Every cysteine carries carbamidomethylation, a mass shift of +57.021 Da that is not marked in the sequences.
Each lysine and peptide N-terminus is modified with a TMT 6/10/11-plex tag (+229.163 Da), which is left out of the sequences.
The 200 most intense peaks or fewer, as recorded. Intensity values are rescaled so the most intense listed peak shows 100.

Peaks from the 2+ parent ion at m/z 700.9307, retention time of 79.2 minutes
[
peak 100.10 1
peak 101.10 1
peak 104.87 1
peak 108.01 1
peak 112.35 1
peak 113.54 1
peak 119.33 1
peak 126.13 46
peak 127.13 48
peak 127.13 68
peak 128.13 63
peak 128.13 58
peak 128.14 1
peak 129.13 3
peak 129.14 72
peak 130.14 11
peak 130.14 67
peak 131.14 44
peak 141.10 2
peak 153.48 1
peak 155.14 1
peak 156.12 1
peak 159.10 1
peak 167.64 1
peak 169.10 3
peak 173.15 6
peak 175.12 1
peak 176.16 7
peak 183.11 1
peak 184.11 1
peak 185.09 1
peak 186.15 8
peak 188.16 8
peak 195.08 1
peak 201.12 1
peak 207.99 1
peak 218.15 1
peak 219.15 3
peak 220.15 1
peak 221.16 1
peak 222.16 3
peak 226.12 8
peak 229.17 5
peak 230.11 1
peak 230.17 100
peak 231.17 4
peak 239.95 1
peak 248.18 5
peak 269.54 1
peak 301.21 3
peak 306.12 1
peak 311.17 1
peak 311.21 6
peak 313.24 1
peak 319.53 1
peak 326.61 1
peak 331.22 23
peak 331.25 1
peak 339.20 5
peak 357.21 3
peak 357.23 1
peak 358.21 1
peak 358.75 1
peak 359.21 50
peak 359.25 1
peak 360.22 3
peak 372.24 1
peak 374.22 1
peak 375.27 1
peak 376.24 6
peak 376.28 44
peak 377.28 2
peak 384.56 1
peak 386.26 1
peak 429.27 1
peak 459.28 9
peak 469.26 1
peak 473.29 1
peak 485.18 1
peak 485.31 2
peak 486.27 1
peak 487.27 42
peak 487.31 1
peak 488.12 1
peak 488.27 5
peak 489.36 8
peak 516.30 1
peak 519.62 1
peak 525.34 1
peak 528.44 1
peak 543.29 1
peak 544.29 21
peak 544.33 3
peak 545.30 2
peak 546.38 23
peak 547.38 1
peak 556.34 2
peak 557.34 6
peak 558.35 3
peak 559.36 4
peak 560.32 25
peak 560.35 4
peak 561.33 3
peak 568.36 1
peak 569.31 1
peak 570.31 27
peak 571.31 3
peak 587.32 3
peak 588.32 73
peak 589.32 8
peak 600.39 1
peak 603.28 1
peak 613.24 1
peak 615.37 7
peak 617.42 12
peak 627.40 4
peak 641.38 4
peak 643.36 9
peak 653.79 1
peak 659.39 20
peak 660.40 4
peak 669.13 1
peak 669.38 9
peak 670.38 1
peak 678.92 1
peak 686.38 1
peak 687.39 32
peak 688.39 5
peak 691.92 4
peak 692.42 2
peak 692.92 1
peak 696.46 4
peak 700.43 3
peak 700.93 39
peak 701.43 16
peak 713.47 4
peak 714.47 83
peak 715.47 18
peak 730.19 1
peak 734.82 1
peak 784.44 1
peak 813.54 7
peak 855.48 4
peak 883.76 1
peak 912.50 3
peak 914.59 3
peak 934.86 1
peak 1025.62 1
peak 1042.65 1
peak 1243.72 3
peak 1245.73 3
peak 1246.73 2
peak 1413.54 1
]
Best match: EQTVPAGLK [very strong, 99%]
PTMs: only the fixed ones; Elemental formula: C57[13C]8H111N13[15N]2O18; Cleavages seen: 8 of 8; Protein: Cytochrome f (petA, Q4G3D7); Species: Emiliania huxleyi; Precursor neutral mass: 1399.847 Da; Stretches of unproven order: none
Annotated peaks: 376.28 = y1 +K, 489.36 = y2 +L, 546.38 = y3 +G, 617.42 = y4 +A, 714.47 = y5 +P, 813.54 = y6 +V, 914.59 = y7 +T, 1042.65 = y8 +Q, 359.21 = b1 +E, 487.27 = b2 +Q, 588.32 = b3 +T, 687.39 = b4 +V, 784.44 = b5 +P, 855.48 = b6 +A, 912.50 = b7 +G, 359.25 = y1-NH3, 600.39 = y4-NH3, 1025.62 = y8-NH3, 469.26 = b2-H2O, 570.31 = b3-H2O, 669.38 = b4-H2O, 331.22 = a1, 459.28 = a2, 560.32 = a3, 659.39 = a4, 691.92 = prec-H2O++, 692.42 = prec-NH3++, 700.93 = prec++, 141.10 = int. PA-CO, 169.10 = int. PA, 183.11 = int. TV-H2O, 201.12 = int. TV, 226.12 = int. PAG, 230.11 = int. QT, 339.20 = int. PAGL, 230.17 = whole tag, 126.13 = reporter ion, 127.13 = reporter ion, 127.13 = reporter ion, 128.13 = reporter ion, 128.13 = reporter ion, 128.14 = reporter ion, 129.13 = reporter ion, 129.14 = reporter ion, 130.14 = reporter ion, 130.14 = reporter ion, 131.14 = reporter ion, 231.17 = whole tag isotope, 360.22 = b1 isotope, 377.28 = y1 isotope, 488.27 = b2 isotope, 547.38 = y3 isotope, 561.33 = a3 isotope, 571.31 = b3-H2O isotope, 589.32 = b3 isotope, 660.40 = a4 isotope, 670.38 = b4-H2O isotope, 688.39 = b4 isotope, 692.92 = prec-NH3++ isotope, 701.43 = prec++ isotope, 715.47 = y5 isotope

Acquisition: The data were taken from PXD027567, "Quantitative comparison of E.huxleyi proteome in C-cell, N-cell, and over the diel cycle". Sampled organism(s): Emiliania huxleyi. Proteolytic enzyme: trypsin. Note that the data were acquired on Q Exactive HF with HCD fragmentation.